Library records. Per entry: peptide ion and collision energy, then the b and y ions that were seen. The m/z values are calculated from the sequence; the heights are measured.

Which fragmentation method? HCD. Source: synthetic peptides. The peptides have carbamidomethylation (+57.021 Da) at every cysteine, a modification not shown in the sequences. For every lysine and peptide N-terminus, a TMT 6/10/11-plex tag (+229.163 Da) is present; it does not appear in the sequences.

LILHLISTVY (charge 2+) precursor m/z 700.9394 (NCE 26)
• 182.081; I=2 y1
• 281.150; I=8 y2
• 343.254; I=2 b1
• 410.286; I=90 b5++
• 456.338; I=2 b2
• 466.828; I=100 b6++
• 469.229; I=4 y4
• 510.344; I=53 b7++
• 560.868; I=39 b8++
• 569.422; I=16 b3
• 610.402; I=29 b9++
• 706.481; I=27 b4
• 819.565; I=25 b5
• 932.649; I=33 b6
• 1019.681; I=6 b7

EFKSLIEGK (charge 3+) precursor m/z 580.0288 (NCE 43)
• 359.213; I=59 b1
• 376.276; I=46 y1
• 432.273; I=24 b3++
• 433.297; I=100 y2
• 475.789; I=61 b4++
• 506.281; I=24 b2
• 532.331; I=59 b5++
• 562.340; I=94 y3
• 588.873; I=31 b6++
• 616.903; I=16 y7++
• 653.395; I=22 b7++
• 675.424; I=50 y4
• 681.905; I=8 b8++
• 690.437; I=26 y8++
• 788.508; I=16 y5
• 863.539; I=9 b3
• 875.540; I=36 y6
• 950.571; I=7 b4
• 1063.655; I=8 b5

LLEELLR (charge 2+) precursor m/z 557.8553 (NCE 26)
• 175.119; I=100 y1
• 288.203; I=5 y2
• 343.254; I=34 b1
• 401.287; I=58 y3
• 456.338; I=18 b2
• 530.330; I=48 y4
• 585.381; I=51 b3
• 659.372; I=11 y5
• 714.424; I=64 b4
• 772.456; I=26 y6
• 827.508; I=51 b5
• 940.592; I=54 b6